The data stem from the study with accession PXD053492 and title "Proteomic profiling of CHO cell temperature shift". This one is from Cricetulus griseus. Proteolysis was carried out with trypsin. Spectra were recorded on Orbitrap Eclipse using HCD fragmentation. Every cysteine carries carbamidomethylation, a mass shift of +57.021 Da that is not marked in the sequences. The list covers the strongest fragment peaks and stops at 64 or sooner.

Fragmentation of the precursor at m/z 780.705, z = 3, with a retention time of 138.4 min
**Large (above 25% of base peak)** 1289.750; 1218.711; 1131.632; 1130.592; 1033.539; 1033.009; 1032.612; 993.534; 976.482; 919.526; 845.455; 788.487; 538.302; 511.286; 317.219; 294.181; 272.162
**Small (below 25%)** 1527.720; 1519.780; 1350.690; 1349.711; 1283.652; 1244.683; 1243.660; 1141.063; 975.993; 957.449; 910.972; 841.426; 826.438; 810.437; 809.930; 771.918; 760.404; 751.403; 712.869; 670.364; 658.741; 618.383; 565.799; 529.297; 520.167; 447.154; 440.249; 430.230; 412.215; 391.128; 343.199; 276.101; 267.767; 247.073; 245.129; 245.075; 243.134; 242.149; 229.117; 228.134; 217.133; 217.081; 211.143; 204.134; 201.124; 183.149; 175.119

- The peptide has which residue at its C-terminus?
  K = lysine.

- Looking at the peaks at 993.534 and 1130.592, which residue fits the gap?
  Between the peaks lies a gap of 137.058, matching histidine (H), for which the residue mass is 137.059.

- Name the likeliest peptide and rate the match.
  SGMDEMAVEFLHELNVPFFK
Match probability: 99%

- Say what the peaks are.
  294.181 = y2, 538.302 = y4, 751.403 = y6, 993.534 = y8, 1130.592 = y9, 565.799 = y9^2, 1243.660 = y10, 1519.780 = y12, 760.404 = y12^2, 809.930 = y13^2, 845.455 = y14^2, 910.972 = y15^2, 1033.009 = y17^2, 276.101 = b3, 391.128 = b4, 520.167 = b5, 447.154 = int. DEMA, 810.437 = y13^2 isotope

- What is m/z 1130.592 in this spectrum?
  The signal at m/z 1130.592 is annotated y9: the last 9 residues (HELNVPFFK), charge 1+.